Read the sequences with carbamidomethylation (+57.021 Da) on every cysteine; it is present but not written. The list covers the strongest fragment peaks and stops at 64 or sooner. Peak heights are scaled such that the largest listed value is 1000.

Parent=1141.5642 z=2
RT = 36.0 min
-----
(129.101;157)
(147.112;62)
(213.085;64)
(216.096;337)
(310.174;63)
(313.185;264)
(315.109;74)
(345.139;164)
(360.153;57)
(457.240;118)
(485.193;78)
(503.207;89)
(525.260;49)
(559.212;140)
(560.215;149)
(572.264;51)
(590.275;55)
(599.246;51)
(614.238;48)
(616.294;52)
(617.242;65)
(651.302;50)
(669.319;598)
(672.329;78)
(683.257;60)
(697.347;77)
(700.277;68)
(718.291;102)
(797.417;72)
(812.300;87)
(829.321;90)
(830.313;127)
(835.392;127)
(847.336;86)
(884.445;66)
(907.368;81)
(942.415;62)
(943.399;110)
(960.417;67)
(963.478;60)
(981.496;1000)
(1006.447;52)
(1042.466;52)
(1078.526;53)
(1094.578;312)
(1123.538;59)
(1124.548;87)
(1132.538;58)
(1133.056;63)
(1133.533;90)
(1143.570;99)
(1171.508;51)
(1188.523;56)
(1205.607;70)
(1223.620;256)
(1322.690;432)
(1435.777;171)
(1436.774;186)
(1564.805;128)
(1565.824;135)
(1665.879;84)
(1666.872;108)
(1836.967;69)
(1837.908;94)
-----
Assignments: 981.496 (y8) | 669.319 (y5) | 1322.690 (y11) | 216.096 (b2) | 1094.578 (y9) | 313.185 (int PSK) | 1223.620 (y10) | 1436.774 (y12 iso1) | 1435.777 (y12) | 345.139 (b3) | 129.101 (y1-H2O) | 1564.805 (y13) | 830.313 (b8-NH3) | 457.240 (y3) | 943.399 (b9-NH3) | 1666.872 (y14 iso1) | 718.291 (b7) | 829.321 (b8-H2O) | 503.207 (b5) | 847.336 (b8) | 1665.879 (y14) | 485.193 (b5-H2O) | 672.329 (int PSKPDF) | 797.417 (y6) | 1205.607 (y10-H2O) | 700.277 (b7-H2O) | 960.417 (b9) | 884.445 (y7) | 617.242 (b6) | 213.085 (int PD) | 1133.056 (precursor-NH3^2+) | 310.174 (y2) | 942.415 (b9-H2O) | 147.112 (y1) | 963.478 (y8-H2O) | 1132.538 (precursor-H2O^2+) | 360.153 (int PDF) | 1188.523 (b11) | 1042.466 (b10-NH3) | 572.264 (y4) | 599.246 (b6-H2O) | 1171.508 (b11-NH3) | 651.302 (y5-H2O) | 525.260 (int PSKPD)
Peptide: SQETGNTEIVELPSKPDFYK
Probability correct: 99%
Monoisotopic mass: 2281.1114 Da; Precursor error: +1.1 ppm; Share of listed intensity explained: 79%; Observed mass: 2281.114 Da

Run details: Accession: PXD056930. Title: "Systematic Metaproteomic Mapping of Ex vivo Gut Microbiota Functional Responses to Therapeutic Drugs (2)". Protein digestion was performed with trypsin. How were the spectra acquired? On Orbitrap Exploris 480, using HCD.